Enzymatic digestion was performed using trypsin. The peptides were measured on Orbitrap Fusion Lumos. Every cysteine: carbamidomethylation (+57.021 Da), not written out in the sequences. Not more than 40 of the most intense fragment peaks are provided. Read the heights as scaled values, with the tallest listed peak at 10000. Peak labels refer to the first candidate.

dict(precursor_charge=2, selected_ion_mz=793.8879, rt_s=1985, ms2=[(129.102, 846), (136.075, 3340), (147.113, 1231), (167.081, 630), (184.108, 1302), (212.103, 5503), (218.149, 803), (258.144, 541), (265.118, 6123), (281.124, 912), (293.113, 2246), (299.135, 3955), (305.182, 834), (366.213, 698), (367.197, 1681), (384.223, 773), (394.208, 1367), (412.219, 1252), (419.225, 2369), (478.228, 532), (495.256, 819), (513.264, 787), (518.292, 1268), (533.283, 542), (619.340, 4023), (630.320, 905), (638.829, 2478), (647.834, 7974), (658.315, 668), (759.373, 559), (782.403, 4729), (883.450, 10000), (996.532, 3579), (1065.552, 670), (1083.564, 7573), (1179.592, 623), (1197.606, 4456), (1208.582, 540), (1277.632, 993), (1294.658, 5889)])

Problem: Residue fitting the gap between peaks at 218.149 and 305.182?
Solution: Subtraction gives 87.033, which matches the residue mass of serine (S) (87.032).

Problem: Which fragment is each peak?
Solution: y1 at 147.113; y2 at 218.149; y3 at 305.182; y4 at 419.225; y5 at 518.292; y6 at 619.340; y7 at 782.403; y8 at 883.450; y9 at 996.532; y10 at 1083.564; y11 at 1197.606; y12 at 1294.658; y12^2 at 647.834; b2 at 293.113; y1-18 at 129.102; y10-18 at 1065.552; y10-18^2 at 533.283; y11-18 at 1179.592; y12-17 at 1277.632; y12-18^2 at 638.829; a2 at 265.118; int. PN-28 at 184.108; int. PN at 212.103; int. PNS-18 at 281.124; int. PNS at 299.135; int. PNSL at 412.219; int. YTVN at 478.228; int. PNSLT at 513.264; imm Y at 136.075

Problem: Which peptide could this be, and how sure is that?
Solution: YEPNSLTYTVNSAK
How sure: 99%

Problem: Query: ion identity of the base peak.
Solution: The signal at m/z 883.450 is annotated y8: the last 8 residues (TYTVNSAK), charge 1+.

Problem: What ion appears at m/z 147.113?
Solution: m/z 147.113 is due to y1, that is, the last residue (K), charge 1+.

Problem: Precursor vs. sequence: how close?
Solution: The m/z calculates to 793.8885, so the error is -0.7 ppm.